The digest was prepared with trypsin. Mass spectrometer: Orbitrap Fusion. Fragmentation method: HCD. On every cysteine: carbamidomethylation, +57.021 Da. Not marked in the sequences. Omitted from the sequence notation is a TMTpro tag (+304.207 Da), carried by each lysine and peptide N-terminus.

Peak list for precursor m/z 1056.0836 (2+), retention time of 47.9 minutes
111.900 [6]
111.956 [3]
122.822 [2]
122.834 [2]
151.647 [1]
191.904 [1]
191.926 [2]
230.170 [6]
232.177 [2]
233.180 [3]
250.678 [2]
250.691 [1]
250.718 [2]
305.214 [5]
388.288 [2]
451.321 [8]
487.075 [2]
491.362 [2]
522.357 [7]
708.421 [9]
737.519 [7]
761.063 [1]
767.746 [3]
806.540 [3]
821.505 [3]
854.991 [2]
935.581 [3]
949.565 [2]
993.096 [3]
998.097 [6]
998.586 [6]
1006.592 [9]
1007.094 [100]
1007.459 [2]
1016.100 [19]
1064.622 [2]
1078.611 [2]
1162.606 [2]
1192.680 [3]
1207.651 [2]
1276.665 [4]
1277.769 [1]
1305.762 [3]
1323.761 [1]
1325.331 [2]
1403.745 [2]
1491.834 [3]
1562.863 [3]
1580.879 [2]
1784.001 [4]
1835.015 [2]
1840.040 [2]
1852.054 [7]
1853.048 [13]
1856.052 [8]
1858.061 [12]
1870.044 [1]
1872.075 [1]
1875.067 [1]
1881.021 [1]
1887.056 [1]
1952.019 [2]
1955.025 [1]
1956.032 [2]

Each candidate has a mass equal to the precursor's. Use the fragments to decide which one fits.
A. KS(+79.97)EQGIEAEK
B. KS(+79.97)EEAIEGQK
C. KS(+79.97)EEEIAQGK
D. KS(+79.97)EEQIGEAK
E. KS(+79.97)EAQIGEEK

Candidate D.

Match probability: 0.99
Peaks accounted for: 451.321 (y1); 522.357 (y2); 708.421 (y4); 821.505 (y5); 949.565 (y6); 1078.611 (y7); 1207.651 (y8); 737.519 (b1); 1162.606 (b4); 1403.745 (b6); 1276.665 (y9-H3PO4); 806.540 (b2-H3PO4); 935.581 (b3-H3PO4); 1064.622 (b4-H3PO4); 1192.680 (b5-H3PO4); 1305.762 (b6-H3PO4); 1491.834 (b8-H3PO4); 1562.863 (b9-H3PO4); 1007.094 (precursor-H3PO4 2+); 305.214 (whole tag)